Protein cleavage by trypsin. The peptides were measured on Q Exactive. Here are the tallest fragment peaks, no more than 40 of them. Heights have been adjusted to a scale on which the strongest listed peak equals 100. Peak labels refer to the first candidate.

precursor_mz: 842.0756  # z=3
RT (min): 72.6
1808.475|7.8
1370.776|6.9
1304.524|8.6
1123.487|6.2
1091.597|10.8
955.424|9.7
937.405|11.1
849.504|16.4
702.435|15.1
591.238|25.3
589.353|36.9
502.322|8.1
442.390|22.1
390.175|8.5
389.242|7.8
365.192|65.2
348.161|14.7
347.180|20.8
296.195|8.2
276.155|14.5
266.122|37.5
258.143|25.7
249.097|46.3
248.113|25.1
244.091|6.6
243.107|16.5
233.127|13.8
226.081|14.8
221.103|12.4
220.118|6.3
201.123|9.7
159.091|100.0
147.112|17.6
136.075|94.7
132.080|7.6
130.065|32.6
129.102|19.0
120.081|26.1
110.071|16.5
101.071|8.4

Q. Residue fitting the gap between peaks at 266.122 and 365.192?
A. The residue mass of valine (V) is 99.068, which matches the gap of 99.070.

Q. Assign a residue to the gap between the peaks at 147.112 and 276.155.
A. The residue mass of glutamate (E) is 129.043, which matches the gap of 129.043.

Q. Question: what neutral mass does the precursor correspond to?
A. 2523.205 Da, the result of (m/z minus 1.00728) times 3.

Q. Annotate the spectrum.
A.
y1 +K: 147.112
y2 +E: 276.155
y3 +I: 389.242
y4 +L: 502.322
y5 +S: 589.353
y6 +I: 702.435
y7 +F: 849.504
y9 +NQ: 1091.597
b2 +QH: 266.122
b3 +V: 365.192
b8: 955.424
y1-H2O: 129.102
y2-H2O: 258.143
b2-H2O: 248.113
b2-NH3: 249.097
b3-H2O: 347.180
b8-H2O: 937.405
b9-H2O: 1123.487
a1: 101.071
IS internal: 201.123
NQ internal: 243.107
QD internal: 244.091
NQF internal: 390.175
PYSQD internal: 591.238
imm H: 110.071
imm F: 120.081
imm Y: 136.075
imm W: 159.091

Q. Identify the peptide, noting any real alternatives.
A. {"QHVPYSQDWYENQFISLIEK": "99%"}

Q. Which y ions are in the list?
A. y1, y2, y3, y4, y5, y6, y7 and y9.

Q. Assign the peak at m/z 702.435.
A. m/z 702.435 is due to y6, that is, the last 6 residues (ISLIEK), charge 1+.

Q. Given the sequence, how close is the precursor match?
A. The calculated m/z is 842.0763, so the error is -0.8 ppm.

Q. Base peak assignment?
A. Peak m/z 159.091 -> imm W: the immonium ion of tryptophan.